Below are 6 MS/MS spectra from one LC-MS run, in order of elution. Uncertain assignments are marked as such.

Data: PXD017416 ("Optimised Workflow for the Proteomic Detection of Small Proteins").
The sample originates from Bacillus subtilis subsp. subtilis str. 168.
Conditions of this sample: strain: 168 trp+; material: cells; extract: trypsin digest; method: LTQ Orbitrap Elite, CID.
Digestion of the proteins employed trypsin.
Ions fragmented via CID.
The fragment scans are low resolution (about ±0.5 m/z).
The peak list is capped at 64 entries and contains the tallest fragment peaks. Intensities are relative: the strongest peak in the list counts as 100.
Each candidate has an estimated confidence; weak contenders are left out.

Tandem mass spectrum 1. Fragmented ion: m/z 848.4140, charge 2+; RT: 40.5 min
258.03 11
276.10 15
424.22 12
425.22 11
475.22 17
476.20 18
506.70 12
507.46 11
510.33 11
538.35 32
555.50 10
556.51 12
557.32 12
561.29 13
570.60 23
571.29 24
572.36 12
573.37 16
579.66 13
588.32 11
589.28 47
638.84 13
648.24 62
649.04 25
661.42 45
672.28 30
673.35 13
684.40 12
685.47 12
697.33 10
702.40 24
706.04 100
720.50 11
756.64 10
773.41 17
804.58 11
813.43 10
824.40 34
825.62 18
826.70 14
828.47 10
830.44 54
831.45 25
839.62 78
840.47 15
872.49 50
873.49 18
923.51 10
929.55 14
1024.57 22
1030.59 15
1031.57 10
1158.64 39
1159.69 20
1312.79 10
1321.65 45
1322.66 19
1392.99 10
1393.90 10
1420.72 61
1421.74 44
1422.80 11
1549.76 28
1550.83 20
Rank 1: (+57.02)-VEDRDTVGTQYVEK
Confidence in the match: 60%
Other contenders: VE(+57.02)DRDTVGTQYVEK, probability 10%
Observed mass: 1694.813 Da
Annotated peaks under the best match: y2 +EK 276.10 | y4 +YV 538.35 | y7 +GTQ 824.40 | y8 +V 923.51 | y9 +T 1024.57 | y10²⁺ +D 570.60 | y11²⁺ +R 648.24 | y12²⁺ +D 706.04 | b4 557.32 | b5 +D 672.28 | b6 +T 773.41 | b7 +V 872.49 | b8 +G 929.55 | b9 +T 1030.59 | b10 +Q 1158.64 | b11 +Y 1321.65 | b11²⁺ 661.42 | b12 +V 1420.72 | b13 +E 1549.76 | precursor-H2O²⁺ 839.62 | b5 isotope 673.35 | b7 isotope 873.49 | b9 isotope 1031.57 | b10 isotope 1159.69 | b11 isotope 1322.66 | b12 isotope 1421.74 | b13 isotope 1550.83

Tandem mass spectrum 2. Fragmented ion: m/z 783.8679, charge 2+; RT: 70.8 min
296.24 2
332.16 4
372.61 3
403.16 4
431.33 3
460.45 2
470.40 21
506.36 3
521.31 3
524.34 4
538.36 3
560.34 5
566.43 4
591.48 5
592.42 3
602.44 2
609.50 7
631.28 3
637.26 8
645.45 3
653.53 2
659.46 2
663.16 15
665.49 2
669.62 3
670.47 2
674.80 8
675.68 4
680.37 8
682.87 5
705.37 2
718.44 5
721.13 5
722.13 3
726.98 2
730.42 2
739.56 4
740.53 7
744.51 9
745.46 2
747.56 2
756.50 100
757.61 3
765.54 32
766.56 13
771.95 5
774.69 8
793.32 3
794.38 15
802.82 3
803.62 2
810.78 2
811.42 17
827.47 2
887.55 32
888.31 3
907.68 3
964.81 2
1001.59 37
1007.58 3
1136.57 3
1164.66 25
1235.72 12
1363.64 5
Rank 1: no confident match
Observed mass: 1565.721 Da

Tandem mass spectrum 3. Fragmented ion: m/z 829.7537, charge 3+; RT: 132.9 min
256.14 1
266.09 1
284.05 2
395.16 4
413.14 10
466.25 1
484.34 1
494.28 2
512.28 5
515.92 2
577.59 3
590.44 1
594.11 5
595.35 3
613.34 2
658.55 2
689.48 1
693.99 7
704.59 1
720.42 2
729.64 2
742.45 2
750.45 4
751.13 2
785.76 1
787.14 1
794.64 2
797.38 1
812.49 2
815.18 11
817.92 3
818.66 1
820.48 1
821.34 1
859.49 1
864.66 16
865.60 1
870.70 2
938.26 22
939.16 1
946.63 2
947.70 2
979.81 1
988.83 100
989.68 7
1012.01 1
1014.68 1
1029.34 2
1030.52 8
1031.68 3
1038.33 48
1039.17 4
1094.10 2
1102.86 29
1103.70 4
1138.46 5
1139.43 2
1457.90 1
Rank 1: (+26.02)-EGAEVTFVELAERPTIEEWQK
Confidence in the match: 85%
Other contenders: -
Mods: an acetaldehyde adduct on the N-terminus
Source protein: Isochorismatase (dhbB, P45743)
Location: 276-296
Observed mass: 2486.239 Da
Annotated peaks: y8 1030.52 | y8²⁺ 515.92 | y9²⁺ +R 594.11 | y11²⁺ +AE 693.99 | y12²⁺ +L 750.45 | y13²⁺ +E 815.18 | y14²⁺ +V 864.66 | y15²⁺ +F 938.26 | y16²⁺ +T 988.83 | y17²⁺ +V 1038.33 | y18²⁺ +E 1102.86 | b3 +(+26.02)-EGA 284.05 | b4 +E 413.14 | b5 +V 512.28 | b6 +T 613.34 | b4-H2O 395.16 | b7-H2O 742.45 | y8 isotope 1031.68

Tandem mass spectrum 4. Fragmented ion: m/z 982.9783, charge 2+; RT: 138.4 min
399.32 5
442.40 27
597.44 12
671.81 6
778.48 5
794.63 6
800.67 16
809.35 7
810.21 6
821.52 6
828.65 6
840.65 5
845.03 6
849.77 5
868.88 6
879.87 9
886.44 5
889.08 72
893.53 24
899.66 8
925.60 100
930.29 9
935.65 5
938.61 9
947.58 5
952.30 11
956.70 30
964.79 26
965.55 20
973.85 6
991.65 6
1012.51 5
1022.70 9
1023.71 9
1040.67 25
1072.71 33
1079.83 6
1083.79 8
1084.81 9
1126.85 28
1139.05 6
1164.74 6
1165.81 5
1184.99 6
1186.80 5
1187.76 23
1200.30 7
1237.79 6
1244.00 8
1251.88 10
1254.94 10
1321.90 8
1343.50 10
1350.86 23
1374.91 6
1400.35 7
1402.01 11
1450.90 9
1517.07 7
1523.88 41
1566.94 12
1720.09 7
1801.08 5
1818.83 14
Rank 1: (+57.02)-DLLSEYDFPGDDVPVVK
Confidence in the match: 65%
Other contenders: -
Observed mass: 1963.942 Da
Annotated peaks: y4 442.40 | y8 828.65 | y9 +P 925.60 | y10 +F 1072.71 | y11 +D 1187.76 | y12 +Y 1350.86 | y14 +SE 1566.94 | y15²⁺ +L 840.65 | b3 +(+57.02)-DLL 399.32 | b6 +SEY 778.48 | b7 +D 893.53 | b8 +F 1040.67 | b13 1523.88 | b15 +PV 1720.09 | b16 +V 1818.83 | b5-H2O 597.44 | b8-H2O 1022.70 | b16-H2O 1801.08 | a8 1012.51

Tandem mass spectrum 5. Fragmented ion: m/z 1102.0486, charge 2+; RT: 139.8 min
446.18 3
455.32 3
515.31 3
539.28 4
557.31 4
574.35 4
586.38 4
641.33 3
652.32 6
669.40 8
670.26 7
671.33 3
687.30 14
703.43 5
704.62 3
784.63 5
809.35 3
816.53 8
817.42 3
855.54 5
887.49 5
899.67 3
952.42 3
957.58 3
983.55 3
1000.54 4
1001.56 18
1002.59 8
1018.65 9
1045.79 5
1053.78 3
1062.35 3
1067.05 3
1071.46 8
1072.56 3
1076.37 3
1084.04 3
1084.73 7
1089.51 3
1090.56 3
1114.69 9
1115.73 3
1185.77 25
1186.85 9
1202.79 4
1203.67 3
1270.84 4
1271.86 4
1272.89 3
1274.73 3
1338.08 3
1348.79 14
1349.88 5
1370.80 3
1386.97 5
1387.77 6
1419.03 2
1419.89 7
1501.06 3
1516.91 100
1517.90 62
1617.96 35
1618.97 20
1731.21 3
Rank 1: GANDDITPAYALNALEQIE(+57.02)K
Confidence in the match: 70%
Other contenders: -
Observed mass: 2202.083 Da
Annotated peaks: y4 574.35 | y5 +E 703.43 | y6 +L 816.53 | y7 +A 887.49 | y9 +LN 1114.69 | y10 +A 1185.77 | y11 +Y 1348.79 | y12 +A 1419.89 | y13 +P 1516.91 | y14 +T 1617.96 | b6 586.38 | b7 +T 687.30 | b9 +PA 855.54 | b10 +Y 1018.65 | b11 +A 1089.51 | b12 +L 1202.79 | b14 +NA 1387.77 | y4-NH3 557.31 | y8-H2O 983.55 | b5-H2O 455.32 | b7-H2O 669.40 | b10-H2O 1000.54 | b14-NH3 1370.80 | y8 or b10-NH3 1001.56 | y6 isotope 817.42 | b11 isotope 1090.56 | y9 isotope 1115.73 | y10 isotope 1186.85 | b12 isotope 1203.67 | y11 isotope 1349.88 | y13 isotope 1517.90 | y14 isotope 1618.97

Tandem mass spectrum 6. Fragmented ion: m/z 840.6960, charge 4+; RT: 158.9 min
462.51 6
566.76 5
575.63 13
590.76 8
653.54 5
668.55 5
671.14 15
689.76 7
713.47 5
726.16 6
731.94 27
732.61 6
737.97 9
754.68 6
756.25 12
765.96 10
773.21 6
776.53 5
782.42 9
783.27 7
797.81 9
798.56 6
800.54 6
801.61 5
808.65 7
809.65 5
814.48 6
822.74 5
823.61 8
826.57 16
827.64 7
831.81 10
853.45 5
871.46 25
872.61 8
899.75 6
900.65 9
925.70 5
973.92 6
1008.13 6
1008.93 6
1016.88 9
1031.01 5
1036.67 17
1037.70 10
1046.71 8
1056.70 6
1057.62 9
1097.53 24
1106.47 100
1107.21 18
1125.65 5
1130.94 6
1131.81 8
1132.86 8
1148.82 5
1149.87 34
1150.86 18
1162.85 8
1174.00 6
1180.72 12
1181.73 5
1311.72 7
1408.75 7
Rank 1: IALQELSAPLIPVFENITVMPLVGTIDT(+79.97)ER
Confidence in the match: 60%
Other contenders: IALQELSAPLIPVFENITVMPLVGT(+79.97)IDTER, probability 25%
Source protein: RsbT co-antagonist protein RsbRA (rsbRA, P42409)
Location: 144-173
Observed mass: 3358.755 Da
Annotated peaks under the best match: y5 713.47 | y6 +T 814.48 | y7 +G 871.46 | y10 +PLV 1180.72 | y11 +M 1311.72 | y17²⁺ 1008.13 | y18²⁺ +V 1057.62 | y19²⁺ +P 1106.47 | y20²⁺ +I 1162.85 | b6 668.55 | b8 +SA 826.57 | b10 +PL 1036.67 | b11 +I 1149.87 | b11²⁺ 575.63 | y7-H2O 853.45 | b11-H2O 1131.81 | a8 798.56 | b8 isotope 827.64 | b10 isotope 1037.70 | b11 isotope 1150.86 | y10 isotope 1181.73